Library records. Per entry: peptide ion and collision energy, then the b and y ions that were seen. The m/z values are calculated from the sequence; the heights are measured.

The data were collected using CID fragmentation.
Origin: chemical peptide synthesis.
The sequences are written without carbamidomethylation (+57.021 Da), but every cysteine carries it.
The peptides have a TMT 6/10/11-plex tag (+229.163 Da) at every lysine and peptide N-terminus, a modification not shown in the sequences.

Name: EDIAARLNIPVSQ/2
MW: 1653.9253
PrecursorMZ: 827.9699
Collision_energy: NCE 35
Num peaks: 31
234.108 18 y2
359.213 145 b1
430.230 400 y4
443.253 36 b6++
474.240 726 b2
499.293 36 y9++
499.795 18 b7++
534.812 18 y10++
543.314 73 y5
556.817 563 b8++
587.324 164 b3
613.359 527 b9++
648.867 36 y12++
657.357 73 y6
658.361 182 b4
661.885 309 b10++
711.419 818 b11++
729.398 127 b5
754.935 999 b12++
770.441 145 y7
885.499 91 b6
926.542 109 y8
997.579 91 y9
998.583 145 b7
1068.616 200 y10
1112.626 999 b8
1181.700 527 y11
1225.710 708 b9
1296.727 127 y12
1421.831 36 b11
1508.863 18 b12

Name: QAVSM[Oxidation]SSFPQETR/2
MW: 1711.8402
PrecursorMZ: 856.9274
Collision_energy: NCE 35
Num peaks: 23
276.167 380 y2
358.229 669 b1
405.209 50 y3
429.266 689 b2
528.334 909 b3
533.268 40 y4
615.366 390 b4
630.321 999 y5
762.402 160 b5
777.389 290 y6
849.434 80 b6
864.421 240 y7
936.466 220 b7
951.453 390 y8
1083.534 699 b8
1098.488 110 y9
1180.587 20 b9
1185.521 599 y10
1284.589 240 y11
1308.646 60 b10
1355.626 320 y12
1437.688 380 b11
1538.736 110 b12

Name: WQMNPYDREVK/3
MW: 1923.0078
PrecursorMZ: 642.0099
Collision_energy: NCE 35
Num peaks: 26
376.276 430 y1
380.748 999 y4++
416.250 140 b1
438.261 30 y5++
475.344 310 y2
519.793 30 y6++
544.308 180 b2
568.319 220 y7++
604.387 460 y3
625.341 130 y8++
660.821 190 b8++
675.349 180 b3
690.861 220 y9++
725.343 260 b9++
754.890 430 y10++
760.488 180 y4
774.877 80 b10++
789.392 579 b4
875.515 300 y5
886.444 180 b5
1038.578 10 y6
1049.508 30 b6
1135.631 30 y7
1164.535 350 b7
1249.674 20 y8
1320.636 10 b8

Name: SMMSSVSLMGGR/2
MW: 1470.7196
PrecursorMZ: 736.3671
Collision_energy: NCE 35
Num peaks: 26
232.140 20 y2
289.162 250 y3
317.202 460 b1
360.197 60 y7++
403.713 30 y8++
420.202 400 y4
447.229 80 y9++
448.243 609 b2
512.749 20 y10++
533.286 190 y5
578.270 40 y11++
579.283 639 b3
620.318 450 y6
666.315 470 b4
719.387 430 y7
753.347 500 b5
806.419 420 y8
852.416 599 b6
893.451 989 y9
939.448 739 b7
1024.491 999 y10
1052.532 380 b8
1155.532 689 y11
1183.572 350 b9
1240.594 130 b10
1297.615 280 b11

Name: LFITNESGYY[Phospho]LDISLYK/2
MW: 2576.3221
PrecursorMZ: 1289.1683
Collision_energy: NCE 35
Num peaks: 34
376.276 290 y1
490.323 430 b2
539.339 400 y2
603.407 460 b3
652.423 200 y3
662.344 60 y8++
704.454 330 b4
739.455 759 y4
743.875 100 y9++
815.902 140 y11++
818.497 639 b5
852.539 989 y5
880.423 40 y12++
937.445 150 y13++
947.540 999 b6
967.566 500 y6
987.969 400 y14++
1034.572 619 b7
1044.511 260 y15++
1080.650 639 y7
1091.593 300 b8
1254.657 829 b9
1323.680 280 y8
1486.743 270 y9
1497.686 260 b10
1543.765 519 y10
1610.771 240 b11
1630.797 639 y11
1725.797 519 b12
1759.839 110 y12
1838.881 280 b13
1873.882 120 y13
1925.914 40 b14
1974.930 370 y14